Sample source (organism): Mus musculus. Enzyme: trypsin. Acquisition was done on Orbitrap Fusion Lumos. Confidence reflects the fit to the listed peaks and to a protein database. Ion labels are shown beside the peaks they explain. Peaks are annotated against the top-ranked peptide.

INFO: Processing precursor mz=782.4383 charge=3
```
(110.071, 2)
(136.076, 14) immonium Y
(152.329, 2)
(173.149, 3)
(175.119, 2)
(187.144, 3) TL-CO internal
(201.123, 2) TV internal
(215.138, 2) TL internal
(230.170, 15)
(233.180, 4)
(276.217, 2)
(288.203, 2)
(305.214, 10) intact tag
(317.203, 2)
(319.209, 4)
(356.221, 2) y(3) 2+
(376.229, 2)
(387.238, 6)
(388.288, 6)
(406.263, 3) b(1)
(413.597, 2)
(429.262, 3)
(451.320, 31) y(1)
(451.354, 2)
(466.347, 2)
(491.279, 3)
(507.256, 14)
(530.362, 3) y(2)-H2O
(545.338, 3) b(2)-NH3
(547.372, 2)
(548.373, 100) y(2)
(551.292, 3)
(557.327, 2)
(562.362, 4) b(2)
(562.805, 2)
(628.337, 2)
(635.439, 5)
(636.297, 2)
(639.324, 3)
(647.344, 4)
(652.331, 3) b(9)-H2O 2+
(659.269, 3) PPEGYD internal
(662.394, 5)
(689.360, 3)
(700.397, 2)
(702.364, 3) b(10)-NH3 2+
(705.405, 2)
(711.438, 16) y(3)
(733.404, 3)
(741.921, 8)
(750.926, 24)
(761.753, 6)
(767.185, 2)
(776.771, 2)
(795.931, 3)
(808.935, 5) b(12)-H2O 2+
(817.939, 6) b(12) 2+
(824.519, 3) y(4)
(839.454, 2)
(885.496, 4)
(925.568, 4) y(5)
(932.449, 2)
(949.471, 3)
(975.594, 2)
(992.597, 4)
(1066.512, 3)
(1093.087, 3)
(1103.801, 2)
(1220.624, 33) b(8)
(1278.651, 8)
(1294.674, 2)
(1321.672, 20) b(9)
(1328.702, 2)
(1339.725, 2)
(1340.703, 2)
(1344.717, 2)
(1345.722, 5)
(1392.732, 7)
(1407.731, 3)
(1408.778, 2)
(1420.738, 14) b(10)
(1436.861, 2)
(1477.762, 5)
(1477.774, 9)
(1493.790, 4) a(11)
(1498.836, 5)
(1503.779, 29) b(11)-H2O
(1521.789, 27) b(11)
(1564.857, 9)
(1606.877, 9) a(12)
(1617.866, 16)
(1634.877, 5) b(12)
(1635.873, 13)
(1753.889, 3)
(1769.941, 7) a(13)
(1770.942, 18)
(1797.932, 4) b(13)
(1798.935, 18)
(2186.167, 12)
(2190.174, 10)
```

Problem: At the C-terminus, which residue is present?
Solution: Lysine (K)

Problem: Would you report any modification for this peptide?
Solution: Yes, namely a TMTpro tag on the N-terminus and a TMTpro tag on K15.

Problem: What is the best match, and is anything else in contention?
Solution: [TMTpro]-TRPPEGYDTVTLYPK[TMTpro] 99%

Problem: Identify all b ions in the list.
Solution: b1, b2, b8, b9, b10, b11, b12 and b13.

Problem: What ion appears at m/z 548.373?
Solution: The peak at m/z 548.373 belongs to y(2), i.e. the last 2 residues (PK), charge 1+.

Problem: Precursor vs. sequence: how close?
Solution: Theoretical m/z = 782.4381, thus error = +0.3 ppm.